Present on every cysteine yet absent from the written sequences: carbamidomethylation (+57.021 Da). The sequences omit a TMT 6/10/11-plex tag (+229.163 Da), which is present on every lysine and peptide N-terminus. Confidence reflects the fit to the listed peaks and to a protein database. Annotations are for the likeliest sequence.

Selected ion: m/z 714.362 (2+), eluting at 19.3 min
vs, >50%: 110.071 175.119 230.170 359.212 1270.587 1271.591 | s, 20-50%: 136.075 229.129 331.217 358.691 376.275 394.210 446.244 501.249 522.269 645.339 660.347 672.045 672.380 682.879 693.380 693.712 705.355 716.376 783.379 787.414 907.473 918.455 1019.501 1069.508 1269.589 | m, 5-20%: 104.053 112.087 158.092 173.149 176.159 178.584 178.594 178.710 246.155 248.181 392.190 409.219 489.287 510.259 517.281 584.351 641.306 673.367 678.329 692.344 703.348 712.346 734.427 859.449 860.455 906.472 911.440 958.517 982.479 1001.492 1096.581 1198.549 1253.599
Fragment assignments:
imm(M)	104.053
imm(R-NH3)	112.087
imm(Y)	136.075
y1-NH3	158.092
y1	175.119
y2-NH3	229.129
whole tag	230.170
y2	246.155
a1	331.217
b1	359.212
y7++	392.190
y3	409.219
b2	446.244
a3	489.287
b3	517.281
y5	641.306
b4	645.339
precursor-H2O++	705.355
y6	712.346
b5	716.376
y7	783.379
b6	787.414
y8	911.440
b7	918.455
y9	982.479
b8-H2O	1001.492
b8	1019.501
y10	1069.508
b10	1253.599
Proposed sequence: ESAQAAMTYAR
How sure: 0.99
Molecular formula: C57[13C]4H99N16[15N]O20S
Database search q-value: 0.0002
From protein: Lon protease (lon, A0A6P1ZFG2)
Location: 667-677
Neutral mass: 1426.709 Da
Order taken from the database: none

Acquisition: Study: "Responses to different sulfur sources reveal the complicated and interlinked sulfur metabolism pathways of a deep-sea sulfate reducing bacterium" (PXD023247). Sample source (organism): Oceanidesulfovibrio marinus. Sample details: run type: fraction series; strain: CS1; material: cells. Digest: trypsin. Measured on Q Exactive Plus (HCD).